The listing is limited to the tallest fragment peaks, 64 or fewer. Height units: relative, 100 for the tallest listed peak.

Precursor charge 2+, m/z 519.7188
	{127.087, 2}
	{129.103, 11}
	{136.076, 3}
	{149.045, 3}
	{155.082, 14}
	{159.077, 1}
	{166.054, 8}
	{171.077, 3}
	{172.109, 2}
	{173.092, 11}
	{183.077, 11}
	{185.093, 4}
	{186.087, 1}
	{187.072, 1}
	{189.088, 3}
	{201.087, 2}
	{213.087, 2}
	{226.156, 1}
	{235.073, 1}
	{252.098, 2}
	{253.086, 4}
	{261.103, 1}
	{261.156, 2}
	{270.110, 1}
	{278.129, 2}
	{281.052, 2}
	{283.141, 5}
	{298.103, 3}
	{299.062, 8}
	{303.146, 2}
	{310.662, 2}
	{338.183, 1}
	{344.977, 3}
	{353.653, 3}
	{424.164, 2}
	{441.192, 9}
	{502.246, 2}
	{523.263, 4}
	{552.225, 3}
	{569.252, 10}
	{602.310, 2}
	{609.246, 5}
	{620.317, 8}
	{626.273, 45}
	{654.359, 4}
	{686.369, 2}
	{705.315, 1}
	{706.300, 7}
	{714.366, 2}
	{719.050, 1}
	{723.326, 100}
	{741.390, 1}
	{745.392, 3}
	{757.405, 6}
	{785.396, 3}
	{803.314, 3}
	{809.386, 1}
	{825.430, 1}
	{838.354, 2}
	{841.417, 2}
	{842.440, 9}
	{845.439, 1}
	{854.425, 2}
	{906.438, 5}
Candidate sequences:
1) EADPGQYRC	high, 99%
Formula: C42H63N13O16S
Calculated mass: 1037.4236 Da
Precursor error: -0.6 ppm
Share of listed intensity explained: 68%
Cleavages seen: 6 of 8
Observed mass: 1037.423 Da
Residues whose order the peaks leave open: E1-A2, R8-C9
Fragment assignments:
127.087 int(PG-CO)
136.076 imm(Y)
155.082 int(PG)
159.077 int(AD-CO)
173.092 a2
183.077 b2-H2O
185.093 int(DP-CO)
186.087 int(GQ)
187.072 int(AD)
201.087 b2
213.087 int(DP)
261.103 y2-NH3
270.110 int(DPG)
278.129 y2
283.141 int(PGQ)
298.103 b3-H2O
353.653 y6-NH3++
424.164 y3-NH3
441.192 y3
552.225 y4-NH3
569.252 y4
602.310 int(PGQYR)
609.246 y5-NH3
626.273 y5
706.300 y6-NH3
723.326 y6
838.354 y7

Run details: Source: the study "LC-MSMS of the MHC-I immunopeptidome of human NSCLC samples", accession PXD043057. Derived from Homo sapiens. The peptides under study were measured in the absence of a protease digestion step. Source instrument: orbitrap.